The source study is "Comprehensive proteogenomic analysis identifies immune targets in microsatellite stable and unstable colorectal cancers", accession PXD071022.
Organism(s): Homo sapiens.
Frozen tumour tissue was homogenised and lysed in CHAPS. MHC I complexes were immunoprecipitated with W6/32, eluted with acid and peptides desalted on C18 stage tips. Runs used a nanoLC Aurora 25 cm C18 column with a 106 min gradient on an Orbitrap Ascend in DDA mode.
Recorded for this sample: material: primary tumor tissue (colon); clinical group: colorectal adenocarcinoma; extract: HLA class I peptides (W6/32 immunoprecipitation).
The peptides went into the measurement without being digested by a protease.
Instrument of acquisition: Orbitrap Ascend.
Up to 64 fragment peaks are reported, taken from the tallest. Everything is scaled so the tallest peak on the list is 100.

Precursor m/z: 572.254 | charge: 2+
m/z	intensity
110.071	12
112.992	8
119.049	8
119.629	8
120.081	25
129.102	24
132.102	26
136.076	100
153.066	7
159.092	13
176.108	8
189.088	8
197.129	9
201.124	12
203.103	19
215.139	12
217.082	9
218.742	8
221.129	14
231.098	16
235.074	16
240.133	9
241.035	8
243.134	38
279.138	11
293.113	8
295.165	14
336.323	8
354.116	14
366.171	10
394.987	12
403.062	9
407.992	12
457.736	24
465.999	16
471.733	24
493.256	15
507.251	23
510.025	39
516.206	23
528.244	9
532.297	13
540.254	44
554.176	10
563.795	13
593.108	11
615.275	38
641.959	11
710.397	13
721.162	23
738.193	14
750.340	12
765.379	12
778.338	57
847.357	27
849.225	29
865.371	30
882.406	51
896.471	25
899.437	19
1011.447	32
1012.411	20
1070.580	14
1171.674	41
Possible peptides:
- REDDVYSM[Oxidation]L (99%)
Mods: oxidation on M8
Formula: C47H74N12O19S
Bonds covered: 5 of 8
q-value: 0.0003
Source protein: CTD small phosphatase-like protein (CTDSPL, O15194)
Species: Homo sapiens
Interpreted peaks:
110.071	12	unknown
112.992	8	unknown
119.049	8	unknown
119.629	8	unknown
120.081	25	unknown
129.102	24	unknown
132.102	26	y1
136.076	100	imm Y
153.066	7	unknown
159.092	13	unknown
176.108	8	unknown
189.088	8	unknown
197.129	9	unknown
201.124	12	unknown
203.103	19	unknown
215.139	12	y2-CH4SO
217.082	9	unknown
218.742	8	unknown
221.129	14	unknown
231.098	16	unknown
235.074	16	unknown
240.133	9	unknown
241.035	8	unknown
243.134	38	unknown
279.138	11	y2
293.113	8	unknown
295.165	14	unknown
336.323	8	unknown
354.116	14	unknown
366.171	10	y3
394.987	12	unknown
403.062	9	unknown
407.992	12	unknown
457.736	24	unknown
465.999	16	unknown
471.733	24	unknown
493.256	15	unknown
507.251	23	unknown
510.025	39	unknown
516.206	23	b4
528.244	9	unknown
532.297	13	unknown
540.254	44	p-CH4SO 2+
554.176	10	unknown
563.795	13	unknown
593.108	11	unknown
615.275	38	b5
641.959	11	unknown
710.397	13	unknown
721.162	23	unknown
738.193	14	unknown
750.340	12	a6
765.379	12	unknown
778.338	57	b6
847.357	27	b7-H2O
849.225	29	unknown
865.371	30	b7
882.406	51	unknown
896.471	25	unknown
899.437	19	unknown
1011.447	32	unknown
1012.411	20	b8
1070.580	14	unknown
1171.674	41	unknown